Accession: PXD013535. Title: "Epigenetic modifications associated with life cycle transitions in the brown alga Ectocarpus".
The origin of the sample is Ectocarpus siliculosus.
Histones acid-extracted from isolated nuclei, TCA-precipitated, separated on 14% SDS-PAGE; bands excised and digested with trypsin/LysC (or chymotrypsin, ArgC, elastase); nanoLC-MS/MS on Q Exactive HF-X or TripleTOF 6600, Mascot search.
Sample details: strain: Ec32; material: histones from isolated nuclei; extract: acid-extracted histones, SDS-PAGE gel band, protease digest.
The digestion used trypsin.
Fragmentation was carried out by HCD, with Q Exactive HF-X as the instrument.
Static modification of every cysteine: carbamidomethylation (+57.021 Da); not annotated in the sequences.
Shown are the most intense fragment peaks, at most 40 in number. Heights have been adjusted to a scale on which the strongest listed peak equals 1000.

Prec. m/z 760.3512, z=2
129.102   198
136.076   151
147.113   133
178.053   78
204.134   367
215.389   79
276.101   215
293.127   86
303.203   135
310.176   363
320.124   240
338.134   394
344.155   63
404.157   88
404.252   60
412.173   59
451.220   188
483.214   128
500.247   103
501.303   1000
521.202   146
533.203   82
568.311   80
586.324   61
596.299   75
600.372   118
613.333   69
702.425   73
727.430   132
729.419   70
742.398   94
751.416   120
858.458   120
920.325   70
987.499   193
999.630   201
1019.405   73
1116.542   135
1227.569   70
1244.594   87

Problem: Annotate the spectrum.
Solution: {"501.303": "y5", "204.134": "y2", "276.101": "b3", "129.102": "y1-H2O", "987.499": "y9", "1116.542": "y10", "303.203": "y3", "147.113": "y1", "858.458": "y8", "600.372": "y6", "404.157": "b4", "1244.594": "y11", "533.203": "b5", "1019.405": "b9", "729.419": "y7", "1227.569": "y11-NH3", "920.325": "b8", "404.252": "y4"}

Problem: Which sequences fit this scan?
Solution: AGM(+15.99)QEEEEVPTVGK, confident

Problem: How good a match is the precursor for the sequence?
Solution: Calculated m/z: 760.3509; error: +0.4 ppm.

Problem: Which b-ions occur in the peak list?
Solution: b3, b4, b5, b8 and b9.

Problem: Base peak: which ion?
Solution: m/z 501.303 is labelled y5, which refers to the last 5 residues (PTVGK), charge 1+.

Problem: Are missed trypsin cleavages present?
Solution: Missed cleavages: none.